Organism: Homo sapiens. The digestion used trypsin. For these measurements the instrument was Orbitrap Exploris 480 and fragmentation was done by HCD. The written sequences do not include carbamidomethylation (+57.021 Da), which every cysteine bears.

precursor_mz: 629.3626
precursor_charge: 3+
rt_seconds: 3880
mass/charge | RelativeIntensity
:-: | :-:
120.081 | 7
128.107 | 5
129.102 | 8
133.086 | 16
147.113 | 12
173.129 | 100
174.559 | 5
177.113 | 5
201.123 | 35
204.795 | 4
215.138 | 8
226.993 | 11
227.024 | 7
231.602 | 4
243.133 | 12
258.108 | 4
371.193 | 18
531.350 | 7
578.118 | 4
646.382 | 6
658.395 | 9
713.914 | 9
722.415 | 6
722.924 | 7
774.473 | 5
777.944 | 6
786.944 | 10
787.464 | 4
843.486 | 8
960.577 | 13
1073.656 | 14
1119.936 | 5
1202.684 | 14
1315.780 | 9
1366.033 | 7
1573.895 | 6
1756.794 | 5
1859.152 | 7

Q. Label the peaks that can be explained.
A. 129.102 = y(1)-H2O+, 147.113 = y(1)+, 173.129 = a(2)+, 201.123 = b(2)+, 215.138 = int(TI), 243.133 = int(LE), 258.108 = int(EQ), 371.193 = int(LEQ), 531.350 = y(5)+, 646.382 = y(6)+, 658.395 = y(12)++, 713.914 = y(13)-NH3++, 774.473 = y(7)+, 777.944 = y(14)-H2O++, 786.944 = y(14)++, 843.486 = y(15)++, 960.577 = y(9)+, 1073.656 = y(10)+, 1315.780 = y(12)+

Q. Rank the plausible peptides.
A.
1) TVLEQLELSVKDGTILK | 90%